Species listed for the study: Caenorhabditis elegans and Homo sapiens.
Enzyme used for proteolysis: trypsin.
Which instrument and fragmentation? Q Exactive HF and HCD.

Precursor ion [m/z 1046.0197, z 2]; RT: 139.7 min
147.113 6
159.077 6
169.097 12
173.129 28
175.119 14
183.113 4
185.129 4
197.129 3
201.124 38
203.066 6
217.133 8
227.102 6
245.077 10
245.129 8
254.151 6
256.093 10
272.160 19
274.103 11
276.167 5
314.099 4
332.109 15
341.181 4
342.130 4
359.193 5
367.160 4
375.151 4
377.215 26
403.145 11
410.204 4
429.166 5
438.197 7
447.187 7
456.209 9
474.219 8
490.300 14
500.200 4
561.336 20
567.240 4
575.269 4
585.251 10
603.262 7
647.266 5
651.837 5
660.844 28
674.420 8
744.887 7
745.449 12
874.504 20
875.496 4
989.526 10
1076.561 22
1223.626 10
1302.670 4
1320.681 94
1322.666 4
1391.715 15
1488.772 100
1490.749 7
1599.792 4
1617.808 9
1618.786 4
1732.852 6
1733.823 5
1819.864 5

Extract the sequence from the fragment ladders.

The precursor, m/z 1046.0197 with charge state 2+, has neutral mass 2090.025 Da.

y-ion ladder, read starting at the C-terminus, from H2O plus a proton (19.018):
y1 175.119: +156.101 = R
y2 276.167: +101.048 = T
y3 377.215: +101.048 = T
y4 490.300: +113.085 = L/I
y5 561.336: +71.036 = A
y6 674.420: +113.084 = L/I
y8 874.504: +200.084 = a gap, perhaps A + E
y9 989.526: +115.022 = D
y10 1076.561: +87.035 = S
y11 1223.626: +147.065 = F
y12 1320.681: +97.055 = P
y13 1391.715: +71.034 = A
y14 1488.772: +97.057 = P
y15 1617.808: +129.036 = E
y16 1732.852: +115.044 = D
y17 1819.864: +87.012 = S
Beyond the last y ion, up to the whole peptide (MH+): 271.17 = a gap (residues unknown)

The b ladder begins at 1.007 (a proton) and is read from the N-terminus:
b2 201.124: +200.117 = a gap, perhaps L/I + S, or T + V
b3 272.160: +71.036 = A
b4 359.193: +87.033 = S
b5 474.219: +115.026 = D
b6 603.262: +129.043 = E

Combined: <gap 200.117>ASDEPAPFSD<gap 200.084>LALTTR. These steps give only the mass of each gap. L stands for leucine or isoleucine, which have the same mass.

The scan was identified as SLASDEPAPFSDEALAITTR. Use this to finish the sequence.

Gap 200.117 -> SL (200.116)
Gap 200.084 -> EA (200.080)
Peptide mass: 2090.017 Da (calculated).

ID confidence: almost certain
Ion assignments: int(AS) (159.077) | int(PA) (169.097) | a2 (173.129) | y1 (175.119) | b2-H2O (183.113) | int(LA) (185.129) | b2 (201.124) | int(SD) (203.066) | int(PF-CO) (217.133) | int(EP) (227.102) | int(DE) (245.077) | int(PF) (245.129) | b3-H2O (254.151) | int(ASD-H2O) (256.093) | b3 (272.160) | int(ASD) (274.103) | y2 (276.167) | int(SDE-H2O) (314.099) | int(SDE) (332.109) | b4-H2O (341.181) | int(DEP) (342.130) | b4 (359.193) | y3 (377.215) | int(ASDE) (403.145) | int(PFSD) (447.187) | b5-H2O (456.209) | b5 (474.219) | y4 (490.300) | y5 (561.336) | a6 (575.269) | b6-H2O (585.251) | b6 (603.262) | int(PFSDEA) (647.266) | y12-H2O²⁺ (651.837) | y12²⁺ (660.844) | y6 (674.420) | y14²⁺ (744.887) | y8 (874.504) | y9 (989.526) | y10 (1076.561) | y11 (1223.626) | y12-H2O (1302.670) | y12 (1320.681) | y13 (1391.715) | y14 (1488.772) | y15-H2O (1599.792) | y15 (1617.808) | y16 (1732.852) | y17 (1819.864)